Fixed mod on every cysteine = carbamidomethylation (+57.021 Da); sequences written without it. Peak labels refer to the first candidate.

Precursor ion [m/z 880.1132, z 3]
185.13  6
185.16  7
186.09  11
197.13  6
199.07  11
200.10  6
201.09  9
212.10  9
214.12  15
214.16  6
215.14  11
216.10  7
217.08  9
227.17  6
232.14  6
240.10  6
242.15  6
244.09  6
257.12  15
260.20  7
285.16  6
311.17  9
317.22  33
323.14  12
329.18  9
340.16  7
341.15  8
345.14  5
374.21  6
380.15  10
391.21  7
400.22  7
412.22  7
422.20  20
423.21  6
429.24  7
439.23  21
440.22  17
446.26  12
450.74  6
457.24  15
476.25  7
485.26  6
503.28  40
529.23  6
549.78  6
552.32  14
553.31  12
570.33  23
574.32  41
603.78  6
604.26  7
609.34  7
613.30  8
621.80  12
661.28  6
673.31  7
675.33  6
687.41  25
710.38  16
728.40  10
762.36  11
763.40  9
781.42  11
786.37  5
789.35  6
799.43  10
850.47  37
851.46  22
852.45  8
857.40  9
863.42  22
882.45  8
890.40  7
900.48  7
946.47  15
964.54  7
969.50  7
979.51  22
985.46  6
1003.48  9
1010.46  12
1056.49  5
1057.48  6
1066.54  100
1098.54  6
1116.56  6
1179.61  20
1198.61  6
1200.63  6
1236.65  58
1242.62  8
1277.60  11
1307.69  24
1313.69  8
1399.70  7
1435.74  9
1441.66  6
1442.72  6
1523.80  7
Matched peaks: 185.13 -> int. LA, 186.09 -> b(2), 199.07 -> int. SE-H2O, 200.10 -> int. GAA, 216.10 -> int. SGA, 217.08 -> int. SE, 240.10 -> b(3)-NH3, 242.15 -> int. AGI, 244.09 -> int. GEG, 257.12 -> b(3), 260.20 -> y(2), 317.22 -> y(3), 329.18 -> int. GATV, 340.16 -> b(4)-H2O, 341.15 -> b(4)-NH3, 345.14 -> int. ESGA, 380.15 -> int. SEY, 429.24 -> a(5), 439.23 -> b(5)-H2O, 440.22 -> b(5)-NH3, 446.26 -> y(4), 457.24 -> b(5), 503.28 -> y(5), 552.32 -> b(6)-H2O, 553.31 -> b(6)-NH3, 570.33 -> b(6), 574.32 -> y(6), 609.34 -> b(7)-H2O, 687.41 -> y(7), 710.38 -> b(8)-H2O, 728.40 -> b(8), 781.42 -> b(9)-H2O, 799.43 -> b(9), 850.47 -> y(8), 882.45 -> b(10)-H2O, 900.48 -> b(10), 969.50 -> b(11)-H2O, 979.51 -> y(9), 1066.54 -> y(10), 1098.54 -> b(12)-H2O, 1116.56 -> b(12), 1179.61 -> y(11), 1236.65 -> y(12), 1242.62 -> b(14)-H2O, 1307.69 -> y(13), 1435.74 -> y(15)
Top hit: QGATVIGTATSESGAAGISEYLAGEGLK 99%
PTMs: none | Chemical formula: C112H184N30O43 | Mass error: +1.7 ppm | Backbone bonds with an ion: 21 of 27 | Observed mass: 2637.318 Da

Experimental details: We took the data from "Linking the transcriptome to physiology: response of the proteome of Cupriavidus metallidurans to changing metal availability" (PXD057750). Source species: Cupriavidus metallidurans CH34. Experimental condition: medium: Tris-buffered mineral salt medium with sodium gluconate. The protease used was trypsin. The mass spectrometer used was Orbitrap Exploris 480, with HCD as the fragmentation method.